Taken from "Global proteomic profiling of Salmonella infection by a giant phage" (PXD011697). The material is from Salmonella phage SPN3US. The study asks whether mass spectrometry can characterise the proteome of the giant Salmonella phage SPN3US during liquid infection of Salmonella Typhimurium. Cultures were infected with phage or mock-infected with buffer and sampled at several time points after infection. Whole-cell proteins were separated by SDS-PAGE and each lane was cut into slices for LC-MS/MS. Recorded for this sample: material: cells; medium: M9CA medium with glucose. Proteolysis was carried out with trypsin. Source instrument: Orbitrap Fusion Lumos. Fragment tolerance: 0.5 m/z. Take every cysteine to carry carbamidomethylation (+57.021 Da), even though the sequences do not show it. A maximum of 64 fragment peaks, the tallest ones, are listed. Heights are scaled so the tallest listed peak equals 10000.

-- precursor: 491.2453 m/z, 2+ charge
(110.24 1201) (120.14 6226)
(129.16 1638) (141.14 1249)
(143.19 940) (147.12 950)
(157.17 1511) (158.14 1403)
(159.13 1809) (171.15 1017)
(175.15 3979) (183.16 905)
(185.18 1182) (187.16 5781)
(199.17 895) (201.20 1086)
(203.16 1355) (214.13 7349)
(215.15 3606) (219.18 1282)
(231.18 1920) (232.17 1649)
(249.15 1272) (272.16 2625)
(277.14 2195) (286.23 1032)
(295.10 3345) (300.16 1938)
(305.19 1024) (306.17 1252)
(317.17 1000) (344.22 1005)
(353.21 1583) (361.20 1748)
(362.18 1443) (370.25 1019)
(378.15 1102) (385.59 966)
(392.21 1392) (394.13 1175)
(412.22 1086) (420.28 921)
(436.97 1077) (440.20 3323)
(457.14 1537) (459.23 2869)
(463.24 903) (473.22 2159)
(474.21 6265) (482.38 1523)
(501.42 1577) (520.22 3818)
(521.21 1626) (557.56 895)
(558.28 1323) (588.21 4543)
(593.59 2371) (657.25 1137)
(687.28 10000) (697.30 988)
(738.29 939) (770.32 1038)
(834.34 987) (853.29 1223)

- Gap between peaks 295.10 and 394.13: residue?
  The match is valine (V): gap 99.03, residue mass 99.07.

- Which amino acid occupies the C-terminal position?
  R = arginine.

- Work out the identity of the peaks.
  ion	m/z
y1	175.15
y2	232.17
y3	361.20
y4	474.21
y5	588.21
y6	687.28
y7	834.34
b2	295.10
b3	394.13
y2-H2O	214.13
b2-H2O	277.14
y6^2 or y3-NH3	344.22
p-H2O^2	482.38

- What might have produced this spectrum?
  FM(ox)VNIEGR
Probability correct: 99%

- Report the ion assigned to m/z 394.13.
  At m/z 394.13: b3, corresponding to the first 3 residues (FMV), charge 1+.

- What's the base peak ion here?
  The identity of the m/z 687.28 peak is y6: the last 6 residues (VNIEGR), charge 1+.

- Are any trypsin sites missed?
  No site was missed.